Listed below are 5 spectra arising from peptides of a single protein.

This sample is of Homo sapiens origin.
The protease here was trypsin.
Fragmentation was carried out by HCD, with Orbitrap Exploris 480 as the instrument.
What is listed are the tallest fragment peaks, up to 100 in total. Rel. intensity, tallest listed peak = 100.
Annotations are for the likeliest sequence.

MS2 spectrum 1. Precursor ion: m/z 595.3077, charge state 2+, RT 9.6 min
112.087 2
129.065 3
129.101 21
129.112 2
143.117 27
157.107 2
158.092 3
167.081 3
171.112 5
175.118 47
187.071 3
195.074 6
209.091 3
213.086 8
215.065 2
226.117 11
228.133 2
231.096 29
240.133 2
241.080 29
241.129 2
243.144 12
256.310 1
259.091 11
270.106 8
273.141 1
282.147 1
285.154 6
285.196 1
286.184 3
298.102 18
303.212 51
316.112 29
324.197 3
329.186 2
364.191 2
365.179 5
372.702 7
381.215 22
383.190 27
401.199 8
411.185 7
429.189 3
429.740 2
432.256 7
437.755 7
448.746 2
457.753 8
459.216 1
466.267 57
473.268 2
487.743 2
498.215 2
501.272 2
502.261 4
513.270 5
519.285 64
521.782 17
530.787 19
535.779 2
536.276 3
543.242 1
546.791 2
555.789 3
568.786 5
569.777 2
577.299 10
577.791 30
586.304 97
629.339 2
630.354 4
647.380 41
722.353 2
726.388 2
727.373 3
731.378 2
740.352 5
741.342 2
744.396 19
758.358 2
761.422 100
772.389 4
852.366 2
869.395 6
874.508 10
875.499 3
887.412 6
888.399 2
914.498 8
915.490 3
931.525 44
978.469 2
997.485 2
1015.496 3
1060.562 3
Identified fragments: y1+ +R (175.118), y2+ +K (303.212), y3+ +E (432.256), y4+ +S (519.285), y5+ +K (647.380), y5++ (324.197), y6+ +N (761.422), y6++ (381.215), y7+ +I (874.508), y7++ (437.755), y8+ +G (931.525), y8++ (466.267), y9+ +E (1060.562), y9++ (530.787), b2+ +EE (259.091), b3+ +G (316.112), b5+ +IN (543.242), b7+ +KS (758.358), b8+ +E (887.412), b9+ +K (1015.496), y1-H2O+ (157.107), y1-NH3+ (158.092), y2-NH3+ (286.184), y4-H2O+ (501.272), y4-NH3+ (502.261), y5-NH3+ (630.354), y6-NH3+ (744.396), y6-NH3++ (372.702), y8-NH3+ (914.498), y8-NH3++ (457.753), y9-H2O++ (521.782), b2-H2O+ (241.080), b3-H2O+ (298.102), b4-H2O+ (411.185), b7-H2O+ (740.352), b7-NH3+ (741.342), b8-H2O+ (869.395), b9-H2O+ (997.485), a2+ (231.096), parent-H2O++ (586.304), internal-GI-CO (143.117), internal-GI (171.112), internal-EG (187.071), internal-IN (228.133), internal-NK (243.144), internal-GIN (285.154), internal-NKSE (459.216), internal-KSEK (473.268), R-NH3 immonium (112.087), R immonium (129.112)
Best candidate: EEGINKSEKR
Confidence: 99%
Competing matches: none close

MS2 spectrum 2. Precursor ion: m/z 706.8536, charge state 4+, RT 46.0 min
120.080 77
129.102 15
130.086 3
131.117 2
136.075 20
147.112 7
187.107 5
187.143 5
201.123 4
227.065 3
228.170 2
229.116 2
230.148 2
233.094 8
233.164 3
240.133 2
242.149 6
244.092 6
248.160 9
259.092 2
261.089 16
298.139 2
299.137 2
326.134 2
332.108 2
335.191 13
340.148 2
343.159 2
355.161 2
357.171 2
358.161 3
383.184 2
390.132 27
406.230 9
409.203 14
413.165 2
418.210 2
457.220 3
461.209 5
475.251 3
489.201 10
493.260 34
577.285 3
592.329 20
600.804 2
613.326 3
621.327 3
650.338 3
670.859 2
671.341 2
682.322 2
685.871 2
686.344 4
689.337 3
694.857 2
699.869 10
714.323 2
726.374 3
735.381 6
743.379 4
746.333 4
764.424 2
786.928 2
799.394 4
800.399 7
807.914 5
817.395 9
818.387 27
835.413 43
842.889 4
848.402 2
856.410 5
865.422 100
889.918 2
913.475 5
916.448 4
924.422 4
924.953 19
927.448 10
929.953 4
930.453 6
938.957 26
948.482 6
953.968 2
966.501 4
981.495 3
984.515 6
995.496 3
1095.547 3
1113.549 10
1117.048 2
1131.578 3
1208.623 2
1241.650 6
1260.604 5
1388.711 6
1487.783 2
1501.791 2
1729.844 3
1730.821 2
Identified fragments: y1+ +K (147.112), y2+ +T (248.160), y3+ +S (335.191), y4+ +A (406.230), y5+ +S (493.260), y6+ +V (592.329), y8+ +QD (835.413), y8++ (418.210), b2+ +ME (261.089), b3+ +E (390.132), b4+ +V (489.201), b6+ +KE (746.333), b10++ (600.804), b11++ +V (650.338), b12++ +V (699.869), b14++ +SE (807.914), b15+ +D (1729.844), b15++ (865.422), b15+++ (577.285), b16++ +F (938.957), b17++ +L (995.496), b19++ +QD (1117.048), y1-H2O+ (129.102), y1-NH3+ (130.086), y2-H2O+ (230.148), y5-H2O+ (475.251), y7-H2O+ (689.337), y8-H2O+ (817.395), y8-NH3+ (818.387), y8-H2O++ (409.203), b14-NH3++ (799.394), b15-H2O++ (856.410), b16-H2O++ (929.953), b16-NH3++ (930.453), a2+ (233.094), internal-VS (187.107), internal-EV-CO (201.123), internal-VK (228.170), internal-EV (229.116), internal-LQ (242.149), internal-QD (244.092), internal-EE (259.092), internal-SED (332.108), internal-EEV-H2O (340.148), internal-QDV (343.159), internal-EEV (358.161), F immonium (120.080)
Best candidate: MEEVKEANIRVVSEDFLQDVSASTK
Confidence: 99%
Competing matches: none close

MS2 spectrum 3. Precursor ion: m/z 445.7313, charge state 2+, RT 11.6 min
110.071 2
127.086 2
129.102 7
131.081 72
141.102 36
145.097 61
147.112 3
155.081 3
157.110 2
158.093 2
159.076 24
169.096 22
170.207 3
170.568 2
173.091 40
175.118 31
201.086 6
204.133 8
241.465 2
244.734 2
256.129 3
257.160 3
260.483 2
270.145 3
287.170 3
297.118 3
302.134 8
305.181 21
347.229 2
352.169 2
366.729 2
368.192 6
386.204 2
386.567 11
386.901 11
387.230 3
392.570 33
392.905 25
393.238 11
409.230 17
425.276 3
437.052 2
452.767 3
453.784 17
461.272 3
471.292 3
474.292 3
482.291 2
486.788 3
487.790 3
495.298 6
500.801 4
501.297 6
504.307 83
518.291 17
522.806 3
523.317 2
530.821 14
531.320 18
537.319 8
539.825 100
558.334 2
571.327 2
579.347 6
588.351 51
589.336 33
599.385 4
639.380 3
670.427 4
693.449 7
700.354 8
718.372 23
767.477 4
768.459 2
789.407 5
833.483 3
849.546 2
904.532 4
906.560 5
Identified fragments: y1+ +K (147.112), y2+ +G (204.133), y3+ +T (305.181), y5+ +GV (461.272), y6+ +G (518.291), y8+ +EA (718.372), y9+ +A (789.407), b2+ +TA (173.091), b3+ +E (302.134), y1-H2O+ (129.102), y3-H2O+ (287.170), y8-H2O+ (700.354), y9-H2O++ (386.204), b2-H2O+ (155.081), a2+ (145.097)
Best candidate: TAEAGGVTGK
Confidence: 99%
Competing matches: none close

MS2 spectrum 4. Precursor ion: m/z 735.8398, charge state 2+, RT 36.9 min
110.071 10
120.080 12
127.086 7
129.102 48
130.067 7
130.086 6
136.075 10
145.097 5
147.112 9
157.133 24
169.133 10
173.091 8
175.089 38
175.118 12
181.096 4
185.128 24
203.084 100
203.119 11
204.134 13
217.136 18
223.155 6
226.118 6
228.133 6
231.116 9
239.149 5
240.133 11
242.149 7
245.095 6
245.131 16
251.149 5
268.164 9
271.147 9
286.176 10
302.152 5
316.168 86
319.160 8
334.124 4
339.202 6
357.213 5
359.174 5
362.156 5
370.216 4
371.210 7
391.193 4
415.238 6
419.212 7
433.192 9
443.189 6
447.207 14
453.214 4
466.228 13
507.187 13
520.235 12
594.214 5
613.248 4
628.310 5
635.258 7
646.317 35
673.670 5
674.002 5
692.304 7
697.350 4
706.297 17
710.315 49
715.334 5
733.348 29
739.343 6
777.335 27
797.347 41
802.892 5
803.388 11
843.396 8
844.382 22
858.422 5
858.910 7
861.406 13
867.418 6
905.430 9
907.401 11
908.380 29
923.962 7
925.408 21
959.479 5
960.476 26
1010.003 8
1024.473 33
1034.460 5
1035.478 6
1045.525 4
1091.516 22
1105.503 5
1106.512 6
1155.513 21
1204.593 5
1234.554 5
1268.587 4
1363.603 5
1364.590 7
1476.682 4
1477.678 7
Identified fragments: y1+ +K (147.112), y2+ +G (204.134), y3+ +D (319.160), y4+ +F (466.228), y6+ +PM(+15.99) (710.315), y7+ +S (797.347), y8+ +Q (925.408), y9+ +V (1024.473), y10+ +M (1155.513), y11+ +I (1268.587), b2+ +MA (203.084), b3+ +I (316.168), b4+ +M (447.207), b8+ (858.422), y1-H2O+ (129.102), y1-NH3+ (130.086), y6-CH4SO+ (646.317), y6-H2O+ (692.304), y7-CH4SO+ (733.348), y8-CH4SO+ (861.406), y8-H2O+ (907.401), y8-NH3+ (908.380), y9-CH4SO+ (960.476), y10-CH4SO+ (1091.516), y11-CH4SO+ (1204.593), a2+ (175.089), a4+ (419.212), internal-MV-CO (203.119), internal-IM-CO (217.136), internal-VQ (228.133), internal-MV (231.116), internal-PM(+15.99) (245.095), internal-IM (245.131), internal-MVQ (359.174), internal-AIMV (415.238), internal-PM(+15.99)FD (507.187), F immonium (120.080)
Best candidate: MAIMVQSPM(+15.99)FDGK
Confidence: 99%
Competing matches: none close
Probable second peptide in the scan: LATALQKLEEAEKAADESER [z=3] - y1+ (175.118), b2+ (185.128), b3+ (286.176), b4+ (357.213), y3+ (391.193), y4+ (520.235), y5+ (635.258), y6+ (706.297), y7+ (777.335), y8+ (905.430), y10+ (1105.503), y11+ (1234.554), y13+ (1476.682)

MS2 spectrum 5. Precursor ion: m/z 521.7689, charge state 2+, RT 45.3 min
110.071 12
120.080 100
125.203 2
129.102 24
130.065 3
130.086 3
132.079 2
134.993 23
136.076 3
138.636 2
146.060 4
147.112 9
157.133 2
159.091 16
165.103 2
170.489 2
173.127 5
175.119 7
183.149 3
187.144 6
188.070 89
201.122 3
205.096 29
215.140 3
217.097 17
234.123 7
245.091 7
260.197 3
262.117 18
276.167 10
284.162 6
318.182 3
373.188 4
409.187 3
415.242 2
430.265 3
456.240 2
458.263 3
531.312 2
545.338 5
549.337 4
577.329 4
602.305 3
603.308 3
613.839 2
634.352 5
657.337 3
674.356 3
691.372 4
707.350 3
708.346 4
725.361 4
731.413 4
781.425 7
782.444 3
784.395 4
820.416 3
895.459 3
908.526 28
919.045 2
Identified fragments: y1+ +W (205.096), y2+ +L (318.182), y5+ +KTS (634.352), y6+ +F (781.425), y7+ +N (895.459), b2+ +FN (262.117), b3+ +F (409.187), b6+ +KTS (725.361), b2-NH3+ (245.091), b6-H2O+ (707.350), b6-NH3+ (708.346), a2+ (234.123), internal-KTSL (430.265), F immonium (120.080), W immonium (159.091)
Best candidate: FNFKTSLW
Confidence: 98%
Competing matches: none close

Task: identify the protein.
Poly [ADP-ribose] polymerase 1 (PARP1, P09874).

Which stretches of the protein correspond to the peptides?
MAIMVQSPMFDGK (35-47), TAEAGGVTGK (88-97), MEEVKEANIRVVSEDFLQDVSASTK (443-467), EEGINKSEKR (513-522), FNFKTSLW (1007-1014).

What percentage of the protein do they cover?
The protein has 1014 residues and they cover 66 of them (7%).